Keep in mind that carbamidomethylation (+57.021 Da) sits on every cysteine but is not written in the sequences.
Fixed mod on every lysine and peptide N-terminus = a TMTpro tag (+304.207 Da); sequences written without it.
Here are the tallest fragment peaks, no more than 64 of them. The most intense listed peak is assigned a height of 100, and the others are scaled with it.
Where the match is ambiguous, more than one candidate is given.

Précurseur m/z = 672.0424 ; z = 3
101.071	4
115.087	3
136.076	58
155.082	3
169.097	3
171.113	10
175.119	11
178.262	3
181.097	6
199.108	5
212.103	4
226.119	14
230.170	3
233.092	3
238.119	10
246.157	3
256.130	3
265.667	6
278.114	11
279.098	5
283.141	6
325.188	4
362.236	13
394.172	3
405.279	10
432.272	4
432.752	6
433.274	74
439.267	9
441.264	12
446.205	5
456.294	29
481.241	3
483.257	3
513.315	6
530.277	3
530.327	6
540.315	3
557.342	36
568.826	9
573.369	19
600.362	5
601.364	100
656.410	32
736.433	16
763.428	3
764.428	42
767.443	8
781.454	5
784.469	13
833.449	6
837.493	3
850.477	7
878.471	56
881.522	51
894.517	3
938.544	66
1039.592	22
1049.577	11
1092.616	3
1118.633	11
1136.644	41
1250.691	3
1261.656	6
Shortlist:
- GAPAYNPTGPQVTPLAR [near certain, 99%]
Modified residues: only the fixed ones
Share of listed intensity explained: 91%
Cleavages seen: 15 of 16
From protein: LIM domain-binding protein 3 (Ldb3, Q9JKS4)
Measured neutral mass: 2013.105 Da
Order not fixed by the main ion series: P14-L15
Labelled peaks:
- 601.364: b4
- 433.274: b2
- 938.544: y9
- 136.076: imm. Y
- 878.471: b6
- 881.522: y8
- 764.428: b5
- 1136.644: y11
- 557.342: y5
- 656.410: y6
- 456.294: y4
- 1039.592: y10
- 573.369: a4
- 736.433: a5
- 226.119: internal PQ
- 362.236: b1
- 784.469: y7
- 441.264: y8^2
- 175.119: y1
- 1118.633: y11-H2O
- 278.114: internal YN
- 405.279: a2
- 238.119: internal PTG-H2O
- 171.113: internal PT-CO
- 439.267: y4-NH3
- 568.826: y11^2
- 767.443: y7-NH3
- 850.477: a6
- 283.141: internal GPQ
- 432.752: y8-NH3^2
- 530.327: b3
- 181.097: internal PT-H2O
- 199.108: internal PT
- 446.205: internal PAYN
- 212.103: internal NP
- 101.071: imm. Q
- 325.188: internal PQV
- 155.082: internal GP
- 1250.691: y12
- 256.130: internal PTG
- 246.157: y2
- 169.097: internal AP
- 481.241: internal PTGPQ
- 540.315: y5-NH3

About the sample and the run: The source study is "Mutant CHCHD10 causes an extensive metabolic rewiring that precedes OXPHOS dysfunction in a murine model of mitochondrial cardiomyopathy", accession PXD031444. Taxon: Mus musculus. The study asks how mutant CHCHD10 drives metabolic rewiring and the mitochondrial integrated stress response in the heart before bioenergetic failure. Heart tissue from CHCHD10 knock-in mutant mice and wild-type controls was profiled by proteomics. Proteins were subjected to digestion with trypsin. Fragmentation was carried out by HCD, with Orbitrap Fusion Lumos as the instrument.